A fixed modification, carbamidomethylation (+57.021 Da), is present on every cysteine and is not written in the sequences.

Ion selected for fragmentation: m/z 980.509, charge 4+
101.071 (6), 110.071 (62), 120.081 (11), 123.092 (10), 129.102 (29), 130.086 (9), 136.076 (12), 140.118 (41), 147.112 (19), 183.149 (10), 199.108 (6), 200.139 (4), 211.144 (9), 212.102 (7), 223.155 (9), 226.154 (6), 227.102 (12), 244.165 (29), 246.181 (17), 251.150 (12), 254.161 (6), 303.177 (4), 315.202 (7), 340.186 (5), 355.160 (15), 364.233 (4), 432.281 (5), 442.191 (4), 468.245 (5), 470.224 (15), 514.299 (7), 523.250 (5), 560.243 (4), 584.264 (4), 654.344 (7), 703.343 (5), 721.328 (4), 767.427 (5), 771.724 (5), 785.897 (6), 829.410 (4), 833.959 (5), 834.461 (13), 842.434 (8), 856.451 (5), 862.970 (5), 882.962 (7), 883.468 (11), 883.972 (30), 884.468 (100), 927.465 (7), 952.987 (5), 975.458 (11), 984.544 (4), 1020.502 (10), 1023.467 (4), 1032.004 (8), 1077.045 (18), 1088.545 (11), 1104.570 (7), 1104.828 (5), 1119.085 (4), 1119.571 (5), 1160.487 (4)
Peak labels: imm(H) at 110.07; y14++ at 883.97; y1-H2O at 129.10; y1 at 147.11; b20++ at 1077.05; y2 at 246.18; int PTGVD at 470.22; int PEQ at 355.16; a2 at 183.15; b2 at 211.14; y1-NH3 at 130.09; b15++ at 842.43; b6 at 654.34; imm(Q) at 101.07; y4 at 432.28; b7 at 767.43; b3 at 340.19; b4 at 468.25; int PEQS at 442.19; int LLH at 364.23
Peptide call: IPEQSVLLLHACAHNPTGVDPRPEQWK[Succinyl]EIASVVK
Conf.: very likely
Mods: succinylation on K27 | Theoretical neutral mass: 3918.0098 Da | Backbone bonds with an ion: 10 of 33 | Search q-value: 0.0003 | Source protein: Aspartate aminotransferase, mitochondrial (Got2, P05202) | Protein's organism: Mus musculus | Precursor neutral mass: 3918.007 Da

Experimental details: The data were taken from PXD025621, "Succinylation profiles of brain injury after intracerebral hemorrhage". Sample: Mus musculus. The digest was prepared with trypsin. For these measurements the instrument was Q Exactive HF and fragmentation was done by HCD.